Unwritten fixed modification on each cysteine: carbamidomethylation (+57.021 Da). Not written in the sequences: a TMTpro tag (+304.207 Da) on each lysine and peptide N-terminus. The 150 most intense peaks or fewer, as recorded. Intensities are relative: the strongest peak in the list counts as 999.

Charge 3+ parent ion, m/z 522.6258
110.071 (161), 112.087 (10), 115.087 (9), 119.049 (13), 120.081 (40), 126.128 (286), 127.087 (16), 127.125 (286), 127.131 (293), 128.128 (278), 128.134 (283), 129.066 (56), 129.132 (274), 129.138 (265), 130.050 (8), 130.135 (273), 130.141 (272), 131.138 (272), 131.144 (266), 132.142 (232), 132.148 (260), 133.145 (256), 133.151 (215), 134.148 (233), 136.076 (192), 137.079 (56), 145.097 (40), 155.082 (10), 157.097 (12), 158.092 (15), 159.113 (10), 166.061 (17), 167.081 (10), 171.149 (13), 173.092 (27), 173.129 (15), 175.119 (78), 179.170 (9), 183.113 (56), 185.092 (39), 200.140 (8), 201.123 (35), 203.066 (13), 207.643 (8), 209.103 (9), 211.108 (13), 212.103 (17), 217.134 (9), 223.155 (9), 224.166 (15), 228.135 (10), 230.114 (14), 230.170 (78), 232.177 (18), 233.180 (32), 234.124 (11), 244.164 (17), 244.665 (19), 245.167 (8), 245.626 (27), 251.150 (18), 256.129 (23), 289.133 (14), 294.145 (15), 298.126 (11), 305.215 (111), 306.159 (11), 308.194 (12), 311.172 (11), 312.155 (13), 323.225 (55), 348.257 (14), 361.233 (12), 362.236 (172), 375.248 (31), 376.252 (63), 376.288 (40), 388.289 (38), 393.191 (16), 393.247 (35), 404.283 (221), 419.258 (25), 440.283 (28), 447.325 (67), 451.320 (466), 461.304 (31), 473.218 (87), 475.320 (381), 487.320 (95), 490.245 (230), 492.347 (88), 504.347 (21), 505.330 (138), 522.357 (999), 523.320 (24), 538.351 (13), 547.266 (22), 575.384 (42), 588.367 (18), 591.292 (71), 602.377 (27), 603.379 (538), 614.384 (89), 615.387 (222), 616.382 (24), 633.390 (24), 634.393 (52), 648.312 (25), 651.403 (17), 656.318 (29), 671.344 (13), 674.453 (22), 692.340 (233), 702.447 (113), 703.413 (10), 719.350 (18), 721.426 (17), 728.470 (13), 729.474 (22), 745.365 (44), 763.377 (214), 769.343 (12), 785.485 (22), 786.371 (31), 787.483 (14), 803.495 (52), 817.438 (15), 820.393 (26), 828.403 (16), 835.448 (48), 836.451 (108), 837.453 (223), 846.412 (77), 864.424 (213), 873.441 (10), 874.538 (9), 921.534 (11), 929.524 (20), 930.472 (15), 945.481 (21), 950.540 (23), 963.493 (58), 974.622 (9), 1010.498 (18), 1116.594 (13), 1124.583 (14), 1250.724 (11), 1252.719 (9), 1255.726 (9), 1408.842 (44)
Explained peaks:
175.119 → y1
306.159 → y2
393.191 → y3
490.245 → y4
245.626 → y4++
591.292 → y5
692.340 → y6
763.377 → y7
864.424 → y8
963.493 → y9
362.236 → b1
475.320 → b2
603.379 → b3
702.447 → b4
803.495 → b5
874.538 → b6
158.092 → y1-NH3
289.133 → y2-NH3
473.218 → y4-NH3
745.365 → y7-H2O
846.412 → y8-H2O
945.481 → y9-H2O
785.485 → b5-H2O
447.325 → a2
575.384 → a3
674.453 → a4
145.097 → internal TA-CO
155.082 → internal TA-H2O
157.097 → internal PS-CO
167.081 → internal PS-H2O
173.092 → internal TA
173.129 → internal VT-CO
183.113 → internal VT-H2O
185.092 → internal PS
200.140 → internal QV-CO
201.123 → internal VT
228.135 → internal QV
112.087 → imm. R-NH3
305.215 → intact tag
126.128 → reporter
127.125 → reporter
127.131 → reporter
128.128 → reporter
128.134 → reporter
129.132 → reporter
129.138 → reporter
130.135 → reporter
130.141 → reporter
131.138 → reporter
131.144 → reporter
132.142 → reporter
132.148 → reporter
133.145 → reporter
133.151 → reporter
134.148 → reporter
Sequence: GIQVTATTPSMR
Confidence: secure, 99%
Modified residues: only the fixed ones
Error: -0.8 ppm
Explained intensity: 61%

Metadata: Derived from Rattus norvegicus. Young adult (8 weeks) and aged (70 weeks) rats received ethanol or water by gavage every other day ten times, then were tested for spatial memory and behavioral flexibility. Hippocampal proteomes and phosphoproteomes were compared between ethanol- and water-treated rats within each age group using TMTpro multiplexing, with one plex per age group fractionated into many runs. The sample: material: hippocampus; time: young adult (8 weeks old at start); tmt mix: ethanol gavage and water gavage rats; fraction: 5. Digestion enzyme: trypsin. Acquisition instrument: Q Exactive HF.